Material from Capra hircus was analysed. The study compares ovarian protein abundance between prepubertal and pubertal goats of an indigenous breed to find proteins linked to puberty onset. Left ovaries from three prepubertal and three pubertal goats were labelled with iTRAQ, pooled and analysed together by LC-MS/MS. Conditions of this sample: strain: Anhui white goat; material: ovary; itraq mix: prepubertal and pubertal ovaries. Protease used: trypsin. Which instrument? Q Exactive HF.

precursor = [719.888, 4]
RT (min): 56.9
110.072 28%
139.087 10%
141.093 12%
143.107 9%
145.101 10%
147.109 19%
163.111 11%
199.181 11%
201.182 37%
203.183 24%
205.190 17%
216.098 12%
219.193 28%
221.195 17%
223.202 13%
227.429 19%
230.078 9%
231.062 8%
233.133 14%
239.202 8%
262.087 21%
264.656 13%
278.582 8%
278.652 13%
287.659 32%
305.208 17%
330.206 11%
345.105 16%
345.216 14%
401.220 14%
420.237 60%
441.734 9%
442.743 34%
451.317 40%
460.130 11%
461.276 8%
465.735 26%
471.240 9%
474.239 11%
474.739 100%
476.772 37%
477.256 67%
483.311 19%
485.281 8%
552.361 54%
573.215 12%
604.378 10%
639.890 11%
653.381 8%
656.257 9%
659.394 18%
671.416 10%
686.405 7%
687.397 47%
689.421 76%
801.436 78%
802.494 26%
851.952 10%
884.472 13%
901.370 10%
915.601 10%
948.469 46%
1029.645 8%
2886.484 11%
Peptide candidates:
- (itraq8)-DGPLNM(ox)ILDDGGDLTNLIHTK(itraq8), 99%
Formula: C110[13C]14H206N32[15N]2O41S
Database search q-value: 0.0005
Precursor neutral mass: 2875.523 Da
Fragment assignments:
110.072 28% "immonium H"
139.087 10% "none"
141.093 12% "none"
143.107 9% "none"
145.101 10% "none"
147.109 19% "none"
163.111 11% "none"
199.181 11% "none"
201.182 37% "none"
203.183 24% "none"
205.190 17% "none"
216.098 12% "int(TN)"
219.193 28% "none"
221.195 17% "none"
223.202 13% "none"
227.429 19% "none"
230.078 9% "none"
231.062 8% "none"
233.133 14% "none"
239.202 8% "none"
262.087 21% "none"
264.656 13% "none"
278.582 8% "none"
278.652 13% "none"
287.659 32% "none"
305.208 17% "none"
330.206 11% "none"
345.105 16% "none"
345.216 14% "y(3)^2"
401.220 14% "none"
420.237 60% "b(1)"
441.734 9% "none"
442.743 34% "none"
451.317 40% "y(1)"
460.130 11% "none"
461.276 8% "none"
465.735 26% "none"
471.240 9% "none"
474.239 11% "none"
474.739 100% "none"
476.772 37% "none"
477.256 67% "b(2)"
483.311 19% "none"
485.281 8% "none"
552.361 54% "y(2)"
573.215 12% "none"
604.378 10% "none"
639.890 11% "none"
653.381 8% "none"
656.257 9% "none"
659.394 18% "none"
671.416 10% "y(3)-18"
686.405 7% "none"
687.397 47% "b(4)"
689.421 76% "y(3)"
801.436 78% "b(5)"
802.494 26% "y(4)"
851.952 10% "y(13)^2"
884.472 13% "b(6)-64"
901.370 10% "none"
915.601 10% "y(5)"
948.469 46% "b(6)"
1029.645 8% "y(6)"
2886.484 11% "none"